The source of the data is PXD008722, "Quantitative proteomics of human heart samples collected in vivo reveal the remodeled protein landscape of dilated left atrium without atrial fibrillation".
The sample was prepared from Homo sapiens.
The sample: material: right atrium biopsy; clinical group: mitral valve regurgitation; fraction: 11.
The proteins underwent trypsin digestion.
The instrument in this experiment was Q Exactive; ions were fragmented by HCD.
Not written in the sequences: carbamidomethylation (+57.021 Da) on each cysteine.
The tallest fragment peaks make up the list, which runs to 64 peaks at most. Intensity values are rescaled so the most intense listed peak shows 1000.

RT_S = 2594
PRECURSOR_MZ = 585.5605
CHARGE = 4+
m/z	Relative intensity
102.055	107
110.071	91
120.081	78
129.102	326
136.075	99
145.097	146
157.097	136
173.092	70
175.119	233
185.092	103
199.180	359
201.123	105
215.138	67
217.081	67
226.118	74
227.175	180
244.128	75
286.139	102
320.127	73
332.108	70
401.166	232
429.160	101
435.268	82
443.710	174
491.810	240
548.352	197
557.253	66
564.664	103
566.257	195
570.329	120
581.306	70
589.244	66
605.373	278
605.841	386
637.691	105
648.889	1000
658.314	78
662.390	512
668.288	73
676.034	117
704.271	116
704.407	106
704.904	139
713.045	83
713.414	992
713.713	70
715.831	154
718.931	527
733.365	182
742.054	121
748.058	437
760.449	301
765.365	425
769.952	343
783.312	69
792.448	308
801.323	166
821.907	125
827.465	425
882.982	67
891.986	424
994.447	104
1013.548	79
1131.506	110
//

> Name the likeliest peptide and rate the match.
PSEDKEDIESNLLRPTGVALR [high]

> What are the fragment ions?
mz,ion
175.119,y(1)
435.268,y(8) 2+
491.810,y(9) 2+
548.352,y(10) 2+
605.373,y(11) 2+
648.889,y(12) 2+
713.414,y(13) 2+
769.952,y(14) 2+
827.465,y(15) 2+
891.986,y(16) 2+
637.691,y(17) 3+
1013.548,y(18) 2+
676.034,y(18) 3+
748.058,y(20) 3+
185.092,b(2)
429.160,b(4)
557.253,b(5)
801.323,b(7)
401.166,b(7) 2+
704.407,y(13)-H2O 2+
882.982,y(16)-H2O 2+
668.288,b(6)-H2O
783.312,b(7)-H2O
157.097,a(2)
286.139,a(3)
581.306,precursor-NH3 4+
199.180,internal LL-CO
217.081,internal SE
227.175,internal LL
244.128,internal DK
332.108,internal SED
102.055,Imm-E
704.904,y(13)-H2O 2+ M+1

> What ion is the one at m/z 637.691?
mz=637.691; ion=y(17) 3+; description=the last 17 residues (KEDIESNLLRPTGVALR), charge 3+

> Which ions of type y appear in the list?
y1, y8, y9, y10, y11, y12, y13, y14, y15, y16, y17, y18 and y20.

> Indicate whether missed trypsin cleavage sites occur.
n = 1; after K5.

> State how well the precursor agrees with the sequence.
The mass error is 0.0 ppm, as the calculated m/z is 585.5605.